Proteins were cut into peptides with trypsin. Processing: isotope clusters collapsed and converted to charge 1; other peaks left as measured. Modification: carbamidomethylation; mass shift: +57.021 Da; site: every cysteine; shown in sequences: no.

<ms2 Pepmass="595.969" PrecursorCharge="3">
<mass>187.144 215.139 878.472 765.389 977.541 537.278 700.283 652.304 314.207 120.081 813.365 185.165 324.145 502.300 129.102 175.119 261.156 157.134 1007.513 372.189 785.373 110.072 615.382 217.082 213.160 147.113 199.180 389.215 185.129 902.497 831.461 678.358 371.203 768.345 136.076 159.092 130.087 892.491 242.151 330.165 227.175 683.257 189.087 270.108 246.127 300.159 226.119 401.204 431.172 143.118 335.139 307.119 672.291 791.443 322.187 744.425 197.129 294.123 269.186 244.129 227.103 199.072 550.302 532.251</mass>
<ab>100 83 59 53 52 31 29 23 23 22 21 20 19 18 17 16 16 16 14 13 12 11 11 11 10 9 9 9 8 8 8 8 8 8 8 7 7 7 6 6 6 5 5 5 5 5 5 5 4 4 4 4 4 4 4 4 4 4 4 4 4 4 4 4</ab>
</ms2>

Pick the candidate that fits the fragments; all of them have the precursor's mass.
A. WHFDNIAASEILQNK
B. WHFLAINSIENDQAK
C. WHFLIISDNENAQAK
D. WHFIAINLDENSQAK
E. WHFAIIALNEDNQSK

Choice A (WHFDNIAASEILQNK).

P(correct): 99%
Peak labels: 147.113 y1; 261.156 y2; 389.215 y3; 502.300 y4; 615.382 y5; 744.425 y6; 831.461 y7; 902.497 y8; 324.145 b2; 700.283 b5; 813.365 b6; 129.102 y1-H2O; 130.087 y1-NH3; 244.129 y2-NH3; 371.203 y3-H2O; 372.189 y3-NH3; 227.103 b3-H2O++; 683.257 b5-NH3; 672.291 a5; 785.373 a6; 330.165 int SEI; 401.204 int ASEI; 110.072 Imm-H; 120.081 Imm-F; 159.092 Imm-W